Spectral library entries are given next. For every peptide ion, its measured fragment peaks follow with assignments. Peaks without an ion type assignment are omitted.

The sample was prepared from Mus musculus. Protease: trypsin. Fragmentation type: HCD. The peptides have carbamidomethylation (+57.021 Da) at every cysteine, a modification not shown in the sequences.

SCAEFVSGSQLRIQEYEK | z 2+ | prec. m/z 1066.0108
<peaks>
{1692.797, 124} <b15>,
{1683.875, 285} <y14>,
{1664.807, 52} <a15>,
{1563.747, 56} <b14>,
{1536.801, 431} <y13>,
{1437.734, 960} <y12>,
{1420.712, 55} <y12-NH3>,
{1350.707, 388} <y11>,
{1322.623, 45} <b12>,
{1293.678, 124} <y10>,
{1078.585, 105} <y8>,
{965.500, 130} <y7>,
{942.479, 54} <y16²⁺>,
{842.438, 114} <y14²⁺>,
{768.908, 60} <y13²⁺>,
{696.320, 133} <y5>,
{595.217, 157} <b5>,
{577.208, 217} <b5-H2O>,
{568.262, 111} <y4>,
{567.222, 150} <a5>,
{550.252, 46} <y4-H2O>,
{448.150, 650} <b4>,
{447.223, 76} <internal-AEFV>,
{439.219, 318} <y3>,
{430.141, 186} <b4-H2O>,
{420.154, 136} <a4>,
{361.118, 301} <internal-CAE>,
{348.156, 336} <internal-AEF>,
{330.144, 53} <internal-AEF-H2O>,
{319.107, 861} <b3>,
{301.098, 55} <b3-H2O>,
{293.113, 55} <internal-EY>,
{277.118, 60} <internal-EF>,
{276.156, 204} <y2>,
{265.118, 49} <internal-EY-CO>,
{258.145, 291} <y2-H2O>,
{248.070, 999} <b2>,
{232.075, 104} <internal-CA>,
{220.075, 204} <a2>,
{201.087, 240} <internal-AE>,
{183.077, 44} <internal-AE-H2O>,
{147.113, 360} <y1>,
{136.076, 138} <imm Y>,
{130.086, 239} <y1-NH3>,
{129.102, 238} <y1-H2O>,
{120.081, 228} <imm F>
</peaks>
Assignment confidence: confident, 99%

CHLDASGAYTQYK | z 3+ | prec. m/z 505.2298
<peaks>
{830.405, 45} <y7>,
{812.337, 47} <b8>,
{741.299, 82} <b7>,
{723.289, 92} <b7-H2O>,
{702.346, 204} <y5>,
{684.338, 64} <y5-H2O>,
{666.266, 53} <b6-H2O>,
{597.246, 91} <b5>,
{569.250, 38} <a5>,
{539.283, 261} <y4>,
{526.208, 169} <b4>,
{438.236, 47} <y3>,
{421.208, 89} <y3-NH3>,
{420.225, 83} <y3-H2O>,
{411.181, 136} <b3>,
{393.176, 69} <internal-YTQ>,
{375.166, 71} <internal-YTQ-H2O>,
{310.176, 232} <y2>,
{298.097, 363} <b2>,
{292.166, 36} <y2-H2O>,
{292.129, 41} <internal-QY>,
{265.119, 65} <internal-YT>,
{247.108, 72} <internal-YT-H2O>,
{237.124, 44} <internal-YT-CO>,
{230.114, 151} <internal-TQ>,
{159.077, 42} <internal-AS>,
{147.113, 424} <y1>,
{141.066, 49} <internal-AS-H2O>,
{136.076, 999} <imm Y>,
{133.043, 46} <a1>,
{130.087, 396} <y1-NH3>,
{129.103, 615} <y1-H2O>,
{110.072, 371} <imm H>,
{101.072, 118} <imm Q>
</peaks>
Assignment confidence: confident, 99%

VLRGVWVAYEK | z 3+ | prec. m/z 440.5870
<peaks>
{810.497, 44} <b7>,
{711.430, 593} <b6>,
{683.435, 492} <a6>,
{609.324, 220} <y5>,
{525.351, 457} <b5>,
{510.256, 619} <y4>,
{499.277, 60} <internal-RGVW>,
{497.356, 663} <a5>,
{426.282, 268} <b4>,
{409.256, 45} <b4-NH3>,
{398.287, 162} <a4>,
{369.261, 105} <b3>,
{356.219, 64} <b6²⁺>,
{334.176, 66} <internal-VAY>,
{293.113, 133} <internal-YE>,
{276.155, 414} <y2>,
{265.119, 134} <internal-YE-CO>,
{258.145, 705} <y2-H2O>,
{235.108, 263} <internal-AY>,
{213.159, 57} <b2>,
{207.113, 450} <internal-AY-CO>,
{185.165, 138} <a2>,
{171.113, 95} <internal-VA>,
{159.092, 999} <imm W>,
{147.113, 651} <y1>,
{143.118, 110} <internal-VA-CO>,
{136.076, 704} <imm Y>,
{130.086, 446} <y1-NH3>,
{129.102, 927} <y1-H2O>,
{112.087, 53} <imm R-NH3>,
{102.055, 144} <imm E>
</peaks>
Assignment confidence: confident, 99%